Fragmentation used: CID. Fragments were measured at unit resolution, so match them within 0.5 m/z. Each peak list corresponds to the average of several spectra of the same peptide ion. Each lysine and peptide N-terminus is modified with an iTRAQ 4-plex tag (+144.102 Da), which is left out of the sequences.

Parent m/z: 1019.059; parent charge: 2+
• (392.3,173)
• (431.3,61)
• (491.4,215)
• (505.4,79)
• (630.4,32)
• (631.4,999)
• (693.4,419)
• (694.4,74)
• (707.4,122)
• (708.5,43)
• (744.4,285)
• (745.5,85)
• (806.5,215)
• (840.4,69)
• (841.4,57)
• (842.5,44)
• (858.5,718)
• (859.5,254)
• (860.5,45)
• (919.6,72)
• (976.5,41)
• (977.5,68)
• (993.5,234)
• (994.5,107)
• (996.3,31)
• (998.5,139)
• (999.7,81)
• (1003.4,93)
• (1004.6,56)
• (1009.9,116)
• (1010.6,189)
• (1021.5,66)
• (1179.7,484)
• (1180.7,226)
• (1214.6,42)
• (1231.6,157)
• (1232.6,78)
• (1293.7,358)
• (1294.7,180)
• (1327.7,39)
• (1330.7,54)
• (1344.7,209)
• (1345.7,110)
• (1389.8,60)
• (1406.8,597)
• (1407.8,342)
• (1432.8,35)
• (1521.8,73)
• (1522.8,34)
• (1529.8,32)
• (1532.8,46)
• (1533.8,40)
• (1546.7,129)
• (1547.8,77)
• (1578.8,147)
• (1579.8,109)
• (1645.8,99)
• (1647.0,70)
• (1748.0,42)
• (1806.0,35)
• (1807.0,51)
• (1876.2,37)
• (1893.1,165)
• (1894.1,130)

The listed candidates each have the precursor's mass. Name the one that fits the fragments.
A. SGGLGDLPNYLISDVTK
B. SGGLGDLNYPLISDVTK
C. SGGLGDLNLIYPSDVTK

Choice B, SGGLGDLNYPLISDVTK. The matched b and y ions number 17 for A, 19 for B and 15 for C.

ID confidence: 0.95
Peaks accounted for:
392.3,y2
431.3,a4
491.4,y3
631.4,b6
693.4,y5
694.4,y5 iso1
744.4,b7
745.5,b7 iso1
806.5,y6
840.4,b8-H2O
858.5,b8
859.5,b8 iso1
919.6,y7
993.5,a9
998.5,y8-H2O
999.7,y8-H2O iso1
1003.4,b9-H2O
1009.9,precursor-H2O(2+)
1021.5,b9
1179.7,y9
1180.7,y9 iso1
1214.6,b11-NH3
1231.6,b11
1232.6,b11 iso1
1293.7,y10
1294.7,y10 iso1
1327.7,b12-NH3
1344.7,b12
1345.7,b12 iso1
1389.8,y11-NH3
1406.8,y11
1407.8,y11 iso1
1521.8,y12
1522.8,y12 iso1
1529.8,b14-NH3
1546.7,b14
1547.8,b14 iso1
1578.8,y13
1579.8,y13 iso1
1645.8,b15
1647.0,b15 iso1
1806.0,y16